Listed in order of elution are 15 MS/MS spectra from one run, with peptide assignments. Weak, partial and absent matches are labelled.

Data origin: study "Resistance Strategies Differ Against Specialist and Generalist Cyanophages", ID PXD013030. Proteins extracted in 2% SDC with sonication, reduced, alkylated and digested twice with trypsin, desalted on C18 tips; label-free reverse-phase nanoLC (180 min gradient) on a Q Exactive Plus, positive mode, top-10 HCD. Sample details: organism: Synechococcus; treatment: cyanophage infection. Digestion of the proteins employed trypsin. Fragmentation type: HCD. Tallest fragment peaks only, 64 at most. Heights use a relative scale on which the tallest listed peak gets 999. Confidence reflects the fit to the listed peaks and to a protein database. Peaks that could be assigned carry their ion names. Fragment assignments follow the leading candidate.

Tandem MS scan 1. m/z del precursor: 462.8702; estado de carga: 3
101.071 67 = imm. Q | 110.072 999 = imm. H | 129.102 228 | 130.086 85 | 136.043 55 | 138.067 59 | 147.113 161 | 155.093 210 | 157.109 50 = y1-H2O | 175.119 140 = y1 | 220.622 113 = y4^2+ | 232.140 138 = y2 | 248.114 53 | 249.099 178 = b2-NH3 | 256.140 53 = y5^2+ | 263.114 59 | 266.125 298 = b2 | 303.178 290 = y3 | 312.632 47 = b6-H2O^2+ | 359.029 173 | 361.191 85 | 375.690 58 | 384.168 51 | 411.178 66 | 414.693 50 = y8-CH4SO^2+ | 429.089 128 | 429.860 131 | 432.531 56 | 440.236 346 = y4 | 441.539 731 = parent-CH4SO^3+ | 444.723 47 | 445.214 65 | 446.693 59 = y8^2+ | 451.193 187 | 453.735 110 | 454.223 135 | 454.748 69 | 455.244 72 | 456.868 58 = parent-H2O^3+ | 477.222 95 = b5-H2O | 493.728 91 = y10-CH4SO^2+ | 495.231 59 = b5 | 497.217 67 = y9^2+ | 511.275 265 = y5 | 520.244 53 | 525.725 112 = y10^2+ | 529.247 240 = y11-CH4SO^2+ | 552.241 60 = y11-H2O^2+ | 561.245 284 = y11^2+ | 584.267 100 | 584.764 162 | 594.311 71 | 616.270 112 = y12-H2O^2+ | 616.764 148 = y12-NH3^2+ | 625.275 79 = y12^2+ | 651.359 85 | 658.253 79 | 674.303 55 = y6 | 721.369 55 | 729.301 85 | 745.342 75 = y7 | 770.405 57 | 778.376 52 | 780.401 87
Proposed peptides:
* HQAGTM(ox)AM(diox)AHAGR - fairly high
Residues whose order the peaks leave open: none

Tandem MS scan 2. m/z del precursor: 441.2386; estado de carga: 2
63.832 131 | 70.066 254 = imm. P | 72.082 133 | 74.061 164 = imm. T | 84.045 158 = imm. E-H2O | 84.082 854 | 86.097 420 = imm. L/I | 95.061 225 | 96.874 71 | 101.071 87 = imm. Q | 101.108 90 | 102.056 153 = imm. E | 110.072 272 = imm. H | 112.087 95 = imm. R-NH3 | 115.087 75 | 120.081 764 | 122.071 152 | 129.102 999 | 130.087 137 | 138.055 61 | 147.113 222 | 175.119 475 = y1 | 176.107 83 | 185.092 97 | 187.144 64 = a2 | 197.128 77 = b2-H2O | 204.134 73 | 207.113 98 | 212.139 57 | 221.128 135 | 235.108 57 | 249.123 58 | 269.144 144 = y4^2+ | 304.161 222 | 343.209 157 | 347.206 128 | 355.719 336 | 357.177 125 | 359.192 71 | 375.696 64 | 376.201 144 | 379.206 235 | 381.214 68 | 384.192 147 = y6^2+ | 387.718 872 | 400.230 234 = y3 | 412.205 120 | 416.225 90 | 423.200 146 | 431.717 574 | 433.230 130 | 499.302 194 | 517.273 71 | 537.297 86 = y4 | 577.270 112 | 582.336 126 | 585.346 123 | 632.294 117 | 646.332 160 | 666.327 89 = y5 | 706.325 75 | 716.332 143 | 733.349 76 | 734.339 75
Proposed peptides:
* LTEHPQR at M+1 - medium

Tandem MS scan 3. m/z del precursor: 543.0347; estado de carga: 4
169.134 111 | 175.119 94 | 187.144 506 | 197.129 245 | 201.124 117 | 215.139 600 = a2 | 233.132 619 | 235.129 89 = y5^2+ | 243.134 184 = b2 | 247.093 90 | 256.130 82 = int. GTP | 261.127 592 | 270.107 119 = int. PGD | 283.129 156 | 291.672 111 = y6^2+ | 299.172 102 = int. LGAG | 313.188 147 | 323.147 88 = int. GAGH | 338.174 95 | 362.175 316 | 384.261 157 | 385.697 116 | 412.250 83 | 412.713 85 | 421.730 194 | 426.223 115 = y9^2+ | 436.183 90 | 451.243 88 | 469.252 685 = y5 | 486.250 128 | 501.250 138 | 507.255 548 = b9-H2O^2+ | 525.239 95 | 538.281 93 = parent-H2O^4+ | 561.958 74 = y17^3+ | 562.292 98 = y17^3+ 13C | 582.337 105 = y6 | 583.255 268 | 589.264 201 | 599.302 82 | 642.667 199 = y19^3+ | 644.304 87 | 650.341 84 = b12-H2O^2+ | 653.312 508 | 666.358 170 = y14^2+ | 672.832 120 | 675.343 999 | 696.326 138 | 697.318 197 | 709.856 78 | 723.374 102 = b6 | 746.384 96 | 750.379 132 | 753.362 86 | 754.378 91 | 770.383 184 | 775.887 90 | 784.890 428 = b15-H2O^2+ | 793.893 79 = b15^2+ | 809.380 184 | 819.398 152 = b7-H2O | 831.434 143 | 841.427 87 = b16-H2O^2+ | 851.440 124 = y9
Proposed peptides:
* EILETHNPPKGTPGDLGAGHK at M+1 - fairly high
Residues whose order the peaks leave open: E1-I2, L3-E4, T5-H6, P8-T12, P13-D15, G17-K21

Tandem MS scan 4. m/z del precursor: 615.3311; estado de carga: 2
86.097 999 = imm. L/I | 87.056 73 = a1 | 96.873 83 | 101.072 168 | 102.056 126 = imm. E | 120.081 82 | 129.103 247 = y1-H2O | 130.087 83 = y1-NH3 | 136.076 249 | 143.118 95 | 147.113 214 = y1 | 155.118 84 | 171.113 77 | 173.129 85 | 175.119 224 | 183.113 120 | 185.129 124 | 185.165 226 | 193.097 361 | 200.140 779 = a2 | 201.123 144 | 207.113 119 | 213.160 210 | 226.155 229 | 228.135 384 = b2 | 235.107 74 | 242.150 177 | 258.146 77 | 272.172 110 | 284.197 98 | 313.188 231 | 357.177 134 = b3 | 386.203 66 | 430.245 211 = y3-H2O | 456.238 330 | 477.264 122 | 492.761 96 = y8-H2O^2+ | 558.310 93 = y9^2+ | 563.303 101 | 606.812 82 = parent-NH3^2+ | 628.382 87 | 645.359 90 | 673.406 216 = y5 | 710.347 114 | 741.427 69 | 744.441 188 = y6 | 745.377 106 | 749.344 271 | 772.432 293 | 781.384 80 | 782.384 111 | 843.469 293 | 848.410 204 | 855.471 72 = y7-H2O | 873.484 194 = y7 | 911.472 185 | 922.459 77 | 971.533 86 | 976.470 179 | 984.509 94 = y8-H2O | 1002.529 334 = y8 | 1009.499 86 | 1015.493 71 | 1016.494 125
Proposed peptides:
* NLEEAPKW(ox)VK - medium

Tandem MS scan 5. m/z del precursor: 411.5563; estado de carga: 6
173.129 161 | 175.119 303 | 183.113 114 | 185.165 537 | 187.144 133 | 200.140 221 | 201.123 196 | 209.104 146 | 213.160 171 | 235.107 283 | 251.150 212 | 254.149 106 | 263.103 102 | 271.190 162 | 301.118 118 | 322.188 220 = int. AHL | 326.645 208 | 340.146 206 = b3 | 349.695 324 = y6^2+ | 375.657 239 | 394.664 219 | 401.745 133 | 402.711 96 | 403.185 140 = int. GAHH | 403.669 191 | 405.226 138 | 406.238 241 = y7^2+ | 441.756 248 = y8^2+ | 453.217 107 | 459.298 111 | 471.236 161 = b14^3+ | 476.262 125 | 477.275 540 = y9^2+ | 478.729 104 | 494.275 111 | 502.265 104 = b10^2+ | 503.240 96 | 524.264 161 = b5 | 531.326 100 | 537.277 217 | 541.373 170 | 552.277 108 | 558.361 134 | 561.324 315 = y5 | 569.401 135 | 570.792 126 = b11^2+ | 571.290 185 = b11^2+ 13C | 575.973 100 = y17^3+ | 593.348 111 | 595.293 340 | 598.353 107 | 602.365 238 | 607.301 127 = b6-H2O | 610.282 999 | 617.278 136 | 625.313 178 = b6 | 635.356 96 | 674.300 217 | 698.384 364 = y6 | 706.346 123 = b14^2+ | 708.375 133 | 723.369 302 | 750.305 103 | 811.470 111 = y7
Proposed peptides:
* MAHLATIGAHHVN(deam)GVAALHSDLVK at M+1 - fairly high
Residues whose order the peaks leave open: M1-H3, L4-A5, G8-H10, V12-G14, S20-K24

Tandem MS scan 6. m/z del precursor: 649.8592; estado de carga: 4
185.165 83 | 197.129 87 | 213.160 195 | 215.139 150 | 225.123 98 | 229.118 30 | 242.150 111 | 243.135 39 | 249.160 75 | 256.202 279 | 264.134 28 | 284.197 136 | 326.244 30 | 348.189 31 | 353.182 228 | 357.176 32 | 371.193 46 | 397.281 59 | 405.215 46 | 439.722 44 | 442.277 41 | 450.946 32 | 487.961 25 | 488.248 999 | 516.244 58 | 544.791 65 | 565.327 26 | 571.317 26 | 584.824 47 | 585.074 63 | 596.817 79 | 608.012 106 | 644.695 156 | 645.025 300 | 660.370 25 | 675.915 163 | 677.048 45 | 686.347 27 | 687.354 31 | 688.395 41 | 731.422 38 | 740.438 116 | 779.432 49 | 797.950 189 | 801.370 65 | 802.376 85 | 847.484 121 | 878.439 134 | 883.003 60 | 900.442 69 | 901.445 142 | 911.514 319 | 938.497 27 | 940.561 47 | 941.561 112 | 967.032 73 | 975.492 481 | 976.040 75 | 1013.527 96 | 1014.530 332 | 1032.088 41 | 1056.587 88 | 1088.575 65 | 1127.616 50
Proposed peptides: unassigned

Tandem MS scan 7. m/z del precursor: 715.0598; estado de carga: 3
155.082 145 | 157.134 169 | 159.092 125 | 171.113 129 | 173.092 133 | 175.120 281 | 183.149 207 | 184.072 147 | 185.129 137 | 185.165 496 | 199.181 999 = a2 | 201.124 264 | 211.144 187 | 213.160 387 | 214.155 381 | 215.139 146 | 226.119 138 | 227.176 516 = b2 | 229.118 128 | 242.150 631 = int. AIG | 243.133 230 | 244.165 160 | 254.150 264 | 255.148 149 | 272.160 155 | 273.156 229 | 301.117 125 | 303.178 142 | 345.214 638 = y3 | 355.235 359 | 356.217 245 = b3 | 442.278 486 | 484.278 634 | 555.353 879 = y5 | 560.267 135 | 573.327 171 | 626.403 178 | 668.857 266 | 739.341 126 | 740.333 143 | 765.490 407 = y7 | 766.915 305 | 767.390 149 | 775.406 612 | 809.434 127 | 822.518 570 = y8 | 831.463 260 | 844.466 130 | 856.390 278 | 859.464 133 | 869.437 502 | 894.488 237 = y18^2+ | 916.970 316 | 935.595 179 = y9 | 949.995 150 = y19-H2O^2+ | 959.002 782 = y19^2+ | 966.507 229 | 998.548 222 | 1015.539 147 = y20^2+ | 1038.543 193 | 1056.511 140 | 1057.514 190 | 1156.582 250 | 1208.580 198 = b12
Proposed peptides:
* IIETADQTAATAIGPIPLPTK and a sodium ion in place of a proton (+21.982 Da), position not fixed by the fragments - low

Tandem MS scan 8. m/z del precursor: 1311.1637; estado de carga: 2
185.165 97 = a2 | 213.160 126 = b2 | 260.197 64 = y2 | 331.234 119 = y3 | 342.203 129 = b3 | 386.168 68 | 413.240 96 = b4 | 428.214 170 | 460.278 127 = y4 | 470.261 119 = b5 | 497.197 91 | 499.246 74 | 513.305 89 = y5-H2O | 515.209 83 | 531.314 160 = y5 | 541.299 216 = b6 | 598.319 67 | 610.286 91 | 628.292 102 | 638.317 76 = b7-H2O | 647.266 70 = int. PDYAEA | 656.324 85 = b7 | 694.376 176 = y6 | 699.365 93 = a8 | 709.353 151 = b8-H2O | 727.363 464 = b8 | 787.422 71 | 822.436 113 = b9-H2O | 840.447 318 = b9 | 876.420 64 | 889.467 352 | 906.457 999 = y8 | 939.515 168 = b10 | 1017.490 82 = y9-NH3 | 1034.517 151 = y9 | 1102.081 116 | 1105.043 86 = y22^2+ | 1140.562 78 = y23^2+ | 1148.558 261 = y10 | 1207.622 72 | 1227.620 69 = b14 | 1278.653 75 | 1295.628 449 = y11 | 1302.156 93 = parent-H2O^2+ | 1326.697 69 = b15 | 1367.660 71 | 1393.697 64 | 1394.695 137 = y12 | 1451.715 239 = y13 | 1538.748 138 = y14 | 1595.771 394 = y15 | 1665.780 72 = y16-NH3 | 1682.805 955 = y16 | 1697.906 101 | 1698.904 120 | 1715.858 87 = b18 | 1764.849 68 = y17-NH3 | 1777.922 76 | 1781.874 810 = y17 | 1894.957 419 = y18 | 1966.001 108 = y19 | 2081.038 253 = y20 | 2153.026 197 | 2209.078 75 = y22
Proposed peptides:
* VIEAGAN(deam)AIVSGSGVFNQPDYAEAIK - high
Residues whose order the peaks leave open: V1-I2, P19-D20, I25-K26

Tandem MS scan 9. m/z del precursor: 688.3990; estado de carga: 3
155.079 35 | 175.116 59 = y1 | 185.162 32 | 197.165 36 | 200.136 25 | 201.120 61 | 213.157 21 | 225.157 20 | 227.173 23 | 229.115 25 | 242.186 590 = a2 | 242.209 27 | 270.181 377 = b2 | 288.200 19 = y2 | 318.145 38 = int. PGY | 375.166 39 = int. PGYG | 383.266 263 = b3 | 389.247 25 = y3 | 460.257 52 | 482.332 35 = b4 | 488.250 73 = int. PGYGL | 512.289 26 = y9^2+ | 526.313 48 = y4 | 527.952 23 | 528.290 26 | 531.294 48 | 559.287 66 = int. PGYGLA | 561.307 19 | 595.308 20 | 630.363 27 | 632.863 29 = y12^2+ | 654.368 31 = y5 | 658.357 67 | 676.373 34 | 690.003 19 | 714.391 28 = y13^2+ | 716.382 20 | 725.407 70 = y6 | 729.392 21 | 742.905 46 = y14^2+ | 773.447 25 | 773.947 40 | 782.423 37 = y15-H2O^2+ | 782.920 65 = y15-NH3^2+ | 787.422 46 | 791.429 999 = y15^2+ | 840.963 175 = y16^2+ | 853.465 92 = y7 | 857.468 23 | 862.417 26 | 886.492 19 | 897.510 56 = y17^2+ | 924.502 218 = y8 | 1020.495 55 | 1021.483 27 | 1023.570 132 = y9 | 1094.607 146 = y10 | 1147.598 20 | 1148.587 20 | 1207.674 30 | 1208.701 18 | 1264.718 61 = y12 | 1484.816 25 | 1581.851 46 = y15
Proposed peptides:
* (cam)-VIIVPGYGLAVAQAQHTLR - medium

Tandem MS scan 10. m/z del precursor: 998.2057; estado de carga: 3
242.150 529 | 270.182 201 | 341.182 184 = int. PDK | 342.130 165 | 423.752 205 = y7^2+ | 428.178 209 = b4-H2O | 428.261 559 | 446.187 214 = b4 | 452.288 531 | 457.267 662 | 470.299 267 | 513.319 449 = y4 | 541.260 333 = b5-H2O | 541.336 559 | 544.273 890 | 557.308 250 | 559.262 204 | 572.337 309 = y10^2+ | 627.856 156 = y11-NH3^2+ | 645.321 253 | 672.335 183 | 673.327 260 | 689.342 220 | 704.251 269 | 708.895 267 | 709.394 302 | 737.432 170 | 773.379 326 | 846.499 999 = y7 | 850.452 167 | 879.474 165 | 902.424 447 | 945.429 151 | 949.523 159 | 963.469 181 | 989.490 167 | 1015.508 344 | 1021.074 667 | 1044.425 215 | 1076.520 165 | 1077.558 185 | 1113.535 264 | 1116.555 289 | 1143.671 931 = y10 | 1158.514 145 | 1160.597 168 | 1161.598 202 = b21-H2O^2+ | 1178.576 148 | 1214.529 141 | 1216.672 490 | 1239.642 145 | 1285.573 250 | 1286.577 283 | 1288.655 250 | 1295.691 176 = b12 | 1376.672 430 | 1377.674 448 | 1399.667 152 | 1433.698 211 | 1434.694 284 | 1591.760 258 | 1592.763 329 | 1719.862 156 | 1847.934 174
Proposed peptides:
* SEQTLPDKPSIVFFEQPSIPVHPLQR at M+3 - low
* SEQTLPDKPSIVFFEQ(deam)PSIPVHPLQR at M+2 - very low

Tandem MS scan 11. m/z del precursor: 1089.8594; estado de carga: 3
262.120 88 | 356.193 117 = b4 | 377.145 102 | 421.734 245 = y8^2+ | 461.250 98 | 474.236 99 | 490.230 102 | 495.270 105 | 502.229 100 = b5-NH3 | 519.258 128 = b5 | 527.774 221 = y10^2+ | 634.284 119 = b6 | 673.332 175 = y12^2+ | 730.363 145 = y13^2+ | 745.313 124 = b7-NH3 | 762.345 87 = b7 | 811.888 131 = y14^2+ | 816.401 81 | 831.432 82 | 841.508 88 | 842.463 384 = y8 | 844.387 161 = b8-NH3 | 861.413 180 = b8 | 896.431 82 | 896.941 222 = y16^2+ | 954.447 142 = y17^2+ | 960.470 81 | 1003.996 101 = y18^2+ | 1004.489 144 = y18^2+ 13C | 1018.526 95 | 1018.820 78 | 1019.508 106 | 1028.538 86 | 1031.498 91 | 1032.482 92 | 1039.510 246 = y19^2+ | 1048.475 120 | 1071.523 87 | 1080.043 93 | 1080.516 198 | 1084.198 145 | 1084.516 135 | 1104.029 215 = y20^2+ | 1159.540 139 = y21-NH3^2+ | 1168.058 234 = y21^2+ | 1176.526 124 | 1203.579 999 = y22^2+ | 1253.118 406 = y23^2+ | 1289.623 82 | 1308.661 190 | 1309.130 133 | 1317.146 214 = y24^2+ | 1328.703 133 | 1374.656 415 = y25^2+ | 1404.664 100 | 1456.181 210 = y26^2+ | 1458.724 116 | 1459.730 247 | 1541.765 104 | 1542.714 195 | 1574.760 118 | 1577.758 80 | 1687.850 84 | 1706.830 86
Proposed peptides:
* LAGNYDQVAQEAVDAVYNQYPN(deam)GATGRQPR at M+1 - fairly high
Residues whose order the peaks leave open: L1-N4, A15-V16, Q19-Y20, P21-N22, G23-R30

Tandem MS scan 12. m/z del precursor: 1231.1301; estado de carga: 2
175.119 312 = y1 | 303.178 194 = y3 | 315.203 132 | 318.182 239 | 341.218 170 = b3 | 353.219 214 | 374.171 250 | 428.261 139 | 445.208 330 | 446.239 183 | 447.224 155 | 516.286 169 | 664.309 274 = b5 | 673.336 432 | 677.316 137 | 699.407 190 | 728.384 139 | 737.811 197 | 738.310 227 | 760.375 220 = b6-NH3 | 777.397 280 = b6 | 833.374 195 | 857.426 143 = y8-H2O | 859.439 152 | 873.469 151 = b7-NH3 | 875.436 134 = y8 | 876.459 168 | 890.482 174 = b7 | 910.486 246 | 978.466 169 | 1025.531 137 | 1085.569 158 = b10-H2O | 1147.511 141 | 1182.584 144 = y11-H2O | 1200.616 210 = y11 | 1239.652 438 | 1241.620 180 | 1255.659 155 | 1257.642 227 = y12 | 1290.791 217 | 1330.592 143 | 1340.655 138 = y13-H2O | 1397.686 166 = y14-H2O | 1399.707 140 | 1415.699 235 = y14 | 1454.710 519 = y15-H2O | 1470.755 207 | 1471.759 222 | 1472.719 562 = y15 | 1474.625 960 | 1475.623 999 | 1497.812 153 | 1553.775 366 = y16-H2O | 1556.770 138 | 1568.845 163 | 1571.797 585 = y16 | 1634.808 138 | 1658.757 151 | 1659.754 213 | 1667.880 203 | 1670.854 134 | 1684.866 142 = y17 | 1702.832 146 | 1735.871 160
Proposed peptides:
* LINYC(cam)LIVGGTGPLDEW(ox)GIAGAR - medium

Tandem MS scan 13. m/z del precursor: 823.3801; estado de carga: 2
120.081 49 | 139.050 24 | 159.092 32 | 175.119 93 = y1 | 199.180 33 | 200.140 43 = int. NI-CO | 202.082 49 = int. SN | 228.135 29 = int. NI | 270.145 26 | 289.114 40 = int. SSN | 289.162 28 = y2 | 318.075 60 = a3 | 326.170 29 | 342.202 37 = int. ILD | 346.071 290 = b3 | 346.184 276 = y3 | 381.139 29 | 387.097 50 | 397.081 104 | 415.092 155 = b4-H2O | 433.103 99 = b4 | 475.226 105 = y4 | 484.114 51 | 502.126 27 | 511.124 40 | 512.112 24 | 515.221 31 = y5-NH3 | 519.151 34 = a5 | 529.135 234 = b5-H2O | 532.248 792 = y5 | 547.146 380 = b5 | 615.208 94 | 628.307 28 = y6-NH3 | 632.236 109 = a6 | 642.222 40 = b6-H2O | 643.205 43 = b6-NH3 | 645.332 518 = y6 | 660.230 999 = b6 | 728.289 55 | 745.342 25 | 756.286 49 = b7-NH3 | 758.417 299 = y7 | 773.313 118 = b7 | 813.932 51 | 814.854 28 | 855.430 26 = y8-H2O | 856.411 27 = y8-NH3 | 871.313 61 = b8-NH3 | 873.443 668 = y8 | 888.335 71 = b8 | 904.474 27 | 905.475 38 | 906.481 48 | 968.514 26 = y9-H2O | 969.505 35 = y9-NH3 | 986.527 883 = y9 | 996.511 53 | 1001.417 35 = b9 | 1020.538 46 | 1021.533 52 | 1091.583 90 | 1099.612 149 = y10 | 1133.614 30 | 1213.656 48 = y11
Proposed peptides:
* C(pyrocam)DSSNILDILGEGNR - medium

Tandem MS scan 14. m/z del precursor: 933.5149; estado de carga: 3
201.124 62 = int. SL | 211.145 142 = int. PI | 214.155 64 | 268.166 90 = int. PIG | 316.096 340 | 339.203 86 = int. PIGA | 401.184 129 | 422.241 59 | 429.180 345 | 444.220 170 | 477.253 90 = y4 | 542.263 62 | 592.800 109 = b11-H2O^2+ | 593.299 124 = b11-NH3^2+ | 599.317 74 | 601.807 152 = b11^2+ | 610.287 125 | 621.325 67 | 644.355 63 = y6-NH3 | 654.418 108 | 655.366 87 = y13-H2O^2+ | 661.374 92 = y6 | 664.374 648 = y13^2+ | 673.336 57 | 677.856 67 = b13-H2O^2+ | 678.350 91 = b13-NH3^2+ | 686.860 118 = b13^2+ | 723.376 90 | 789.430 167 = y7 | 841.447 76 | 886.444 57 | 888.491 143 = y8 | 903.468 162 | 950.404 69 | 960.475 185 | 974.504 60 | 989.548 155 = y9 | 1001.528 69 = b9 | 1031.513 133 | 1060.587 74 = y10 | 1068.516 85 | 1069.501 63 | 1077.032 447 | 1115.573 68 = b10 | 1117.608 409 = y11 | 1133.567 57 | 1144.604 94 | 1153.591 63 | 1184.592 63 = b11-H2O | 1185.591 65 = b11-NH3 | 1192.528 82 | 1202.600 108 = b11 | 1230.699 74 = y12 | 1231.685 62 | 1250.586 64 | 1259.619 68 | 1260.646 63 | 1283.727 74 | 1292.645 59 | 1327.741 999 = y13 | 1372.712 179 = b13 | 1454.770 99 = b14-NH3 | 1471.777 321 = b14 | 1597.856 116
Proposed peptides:
* VLN(-nh3)GLKETYNSLGVPIGATVQAIQAMK - low
* VLNGLKETYN(-nh3)SLGVPIGATVQAIQAMK - very low

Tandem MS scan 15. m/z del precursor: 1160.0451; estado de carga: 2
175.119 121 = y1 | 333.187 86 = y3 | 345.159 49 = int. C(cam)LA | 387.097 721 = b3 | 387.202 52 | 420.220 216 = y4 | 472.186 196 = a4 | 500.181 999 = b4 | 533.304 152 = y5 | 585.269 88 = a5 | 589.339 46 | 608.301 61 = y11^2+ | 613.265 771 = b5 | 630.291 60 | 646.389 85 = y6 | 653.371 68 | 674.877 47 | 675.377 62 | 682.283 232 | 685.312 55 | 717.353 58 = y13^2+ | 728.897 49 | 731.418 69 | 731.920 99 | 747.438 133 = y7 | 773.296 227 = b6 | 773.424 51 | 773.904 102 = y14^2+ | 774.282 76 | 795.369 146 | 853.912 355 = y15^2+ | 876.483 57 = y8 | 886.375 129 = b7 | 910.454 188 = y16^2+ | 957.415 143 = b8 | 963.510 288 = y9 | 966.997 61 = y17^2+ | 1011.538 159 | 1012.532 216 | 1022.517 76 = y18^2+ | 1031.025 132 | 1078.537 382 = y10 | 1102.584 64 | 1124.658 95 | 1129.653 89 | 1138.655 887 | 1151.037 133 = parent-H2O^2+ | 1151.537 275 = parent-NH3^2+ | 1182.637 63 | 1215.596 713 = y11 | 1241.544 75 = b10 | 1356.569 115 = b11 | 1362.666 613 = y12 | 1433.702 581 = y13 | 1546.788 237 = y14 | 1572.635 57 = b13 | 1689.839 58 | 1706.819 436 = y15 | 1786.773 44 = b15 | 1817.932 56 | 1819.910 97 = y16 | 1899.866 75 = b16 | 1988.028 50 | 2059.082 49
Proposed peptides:
* C(cam)DQ(-nh3)LIC(cam)LAFHDSETLLSSAR - medium